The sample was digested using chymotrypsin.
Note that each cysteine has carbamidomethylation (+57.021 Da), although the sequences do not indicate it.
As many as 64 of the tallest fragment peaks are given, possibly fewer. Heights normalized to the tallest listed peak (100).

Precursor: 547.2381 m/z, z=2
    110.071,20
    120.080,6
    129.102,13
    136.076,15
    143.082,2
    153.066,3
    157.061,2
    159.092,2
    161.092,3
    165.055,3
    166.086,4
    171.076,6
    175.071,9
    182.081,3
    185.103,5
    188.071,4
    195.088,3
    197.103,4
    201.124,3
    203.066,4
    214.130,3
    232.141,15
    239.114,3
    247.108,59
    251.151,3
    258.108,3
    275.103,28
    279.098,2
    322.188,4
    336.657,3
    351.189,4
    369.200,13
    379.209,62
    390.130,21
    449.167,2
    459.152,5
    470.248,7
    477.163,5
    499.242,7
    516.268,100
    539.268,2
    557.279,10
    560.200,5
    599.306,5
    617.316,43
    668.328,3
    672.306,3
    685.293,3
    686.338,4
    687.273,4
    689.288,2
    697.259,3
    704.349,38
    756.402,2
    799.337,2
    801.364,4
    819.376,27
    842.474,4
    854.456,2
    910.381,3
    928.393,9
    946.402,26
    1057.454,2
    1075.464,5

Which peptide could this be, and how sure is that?
(pyro)-QYDSTHGRF (confidence 99%)

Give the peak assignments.
Imm-H at 110.07, Imm-F at 120.08, Imm-Y at 136.08, y(1) at 166.09, internal DS-28 at 175.07, internal HG at 195.09, internal DS at 203.07, internal GR at 214.13, internal TH at 239.11, a(2) at 247.11, b(2) at 275.10, internal YD at 279.10, y(2) at 322.19, internal HGR at 351.19, y(3) at 379.21, b(3) at 390.13, a(4) at 449.17, b(4)-18 at 459.15, b(4) at 477.16, y(4)-17 at 499.24, y(4) at 516.27, b(5)-18 at 560.20, y(5)-18 at 599.31, y(5) at 617.32, y(6)-18 at 686.34, b(6)-18 at 697.26, y(6) at 704.35, y(7)-18 at 801.36, y(7) at 819.38, b(8)-18 at 910.38, b(8) at 928.39

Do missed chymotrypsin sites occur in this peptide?
Yes, 1; the enzyme did not cut after Y2.